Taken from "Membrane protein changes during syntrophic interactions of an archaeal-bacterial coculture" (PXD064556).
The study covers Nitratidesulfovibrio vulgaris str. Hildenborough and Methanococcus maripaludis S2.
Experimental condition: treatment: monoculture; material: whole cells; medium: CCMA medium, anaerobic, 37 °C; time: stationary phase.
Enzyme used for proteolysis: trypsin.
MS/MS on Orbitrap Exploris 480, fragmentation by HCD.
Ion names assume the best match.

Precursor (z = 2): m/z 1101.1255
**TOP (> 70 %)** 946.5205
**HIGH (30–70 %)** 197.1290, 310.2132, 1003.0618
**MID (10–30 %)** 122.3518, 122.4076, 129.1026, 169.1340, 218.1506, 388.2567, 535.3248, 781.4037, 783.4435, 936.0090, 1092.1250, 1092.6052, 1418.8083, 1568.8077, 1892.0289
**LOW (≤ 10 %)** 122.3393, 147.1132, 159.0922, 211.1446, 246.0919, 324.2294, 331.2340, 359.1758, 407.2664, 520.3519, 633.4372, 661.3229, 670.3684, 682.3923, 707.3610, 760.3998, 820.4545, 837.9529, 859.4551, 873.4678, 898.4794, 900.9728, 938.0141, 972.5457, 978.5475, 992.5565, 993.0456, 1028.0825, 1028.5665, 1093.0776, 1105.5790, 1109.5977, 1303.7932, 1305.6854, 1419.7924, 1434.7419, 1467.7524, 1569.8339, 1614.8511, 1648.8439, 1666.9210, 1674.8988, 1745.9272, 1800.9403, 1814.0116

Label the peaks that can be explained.
147.1132: y1 +K
218.1506: y2 +A
331.2340: y3 +L
388.2567: y4 +G
535.3248: y5 +F
682.3923: y6 +F
783.4435: y7 +T
898.4794: y8 +D
1467.7524: y13
1568.8077: y14 +T
1892.0289: y17 +PLI
946.5205: y17(2+)
1003.0618: y18(2+) +I
197.1290: b2 +PV
310.2132: b3 +I
407.2664: b4 +P
520.3519: b5 +L
633.4372: b6 +I
1303.7932: b12
1418.8083: b13 +D
1666.9210: b15 +TF
1814.0116: b16 +F
936.0090: b17(2+) +G
992.5565: b18(2+) +L
1028.0825: b19(2+) +A
129.1026: y1-H2O
938.0141: y17-NH3(2+)
169.1340: a2
1092.1250: prec-H2O(2+)
1092.6052: prec-NH3(2+)
211.1446: internal IP
324.2294: internal IPL

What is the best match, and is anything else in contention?
1. PVIPLITGQRVEDTFFGLAK | 99%

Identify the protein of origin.
A-type ATP synthase subunit A (atpA, Q6LYE7, Methanococcus maripaludis), residues 205 to 224.

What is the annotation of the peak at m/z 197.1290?
The identity of the m/z 197.1290 peak is b2: the first 2 residues (PV), charge 1+.

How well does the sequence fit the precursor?
The m/z calculates to 1101.1201, so the error is +4.9 ppm.